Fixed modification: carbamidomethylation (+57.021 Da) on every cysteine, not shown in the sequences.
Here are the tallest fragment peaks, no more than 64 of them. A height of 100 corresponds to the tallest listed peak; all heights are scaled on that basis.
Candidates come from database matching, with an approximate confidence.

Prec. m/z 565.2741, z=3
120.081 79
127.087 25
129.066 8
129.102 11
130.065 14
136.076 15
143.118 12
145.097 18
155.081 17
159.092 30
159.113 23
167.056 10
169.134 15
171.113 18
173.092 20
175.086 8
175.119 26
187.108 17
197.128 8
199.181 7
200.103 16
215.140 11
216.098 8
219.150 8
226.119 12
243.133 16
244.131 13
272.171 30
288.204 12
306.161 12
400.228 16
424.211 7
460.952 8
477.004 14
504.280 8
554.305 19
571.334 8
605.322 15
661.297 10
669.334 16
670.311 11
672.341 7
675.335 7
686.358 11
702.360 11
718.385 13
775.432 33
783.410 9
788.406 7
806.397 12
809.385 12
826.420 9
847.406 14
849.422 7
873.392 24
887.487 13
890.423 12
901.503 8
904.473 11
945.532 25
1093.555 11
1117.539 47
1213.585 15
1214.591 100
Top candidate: ATAQWFVGM[+15.9949]DK[+43.0058]QPR
Chance of being right: 0.90
Also possible: none in contention
Calculated mass: 1692.8042 Da
Precursor mass error: -2.2 ppm
Matched intensity: 35%
Protein's organism: Pseudomonas aeruginosa
Neutral mass: 1692.800 Da
Order taken from the database: A1-T2, Q4-V7, G8-M9
Fragment assignments:
m/z 120.081: immonium F
m/z 272.171: y2
m/z 159.092: immonium W
m/z 175.119: y1
m/z 873.392: y7-NH3
m/z 173.092: b2
m/z 554.305: y4-NH3
m/z 145.097: a2
m/z 155.081: b2-H2O
m/z 669.334: y5-NH3
m/z 400.228: y3
m/z 847.406: parent^2
m/z 244.131: b3
m/z 890.423: y7
m/z 226.119: b3-H2O
m/z 686.358: y5
m/z 826.420: y7-CH4SO
m/z 571.334: y4

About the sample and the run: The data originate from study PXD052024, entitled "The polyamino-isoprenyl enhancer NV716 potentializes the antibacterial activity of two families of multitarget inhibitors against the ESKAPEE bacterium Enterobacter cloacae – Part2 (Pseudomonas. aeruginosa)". The specimen is from Pseudomonas aeruginosa BWHPSA046. Sample conditions: strain: PAO1; material: total cell lysate; extract: streptavidin enrichment of desthiobiotin-clicked proteins. The proteins underwent trypsin digestion. The mass spectrometer used for acquisition was Q Exactive Plus. The peak lists were processed by MaxQuant, which moves fragments of known charge to their 1+ m/z.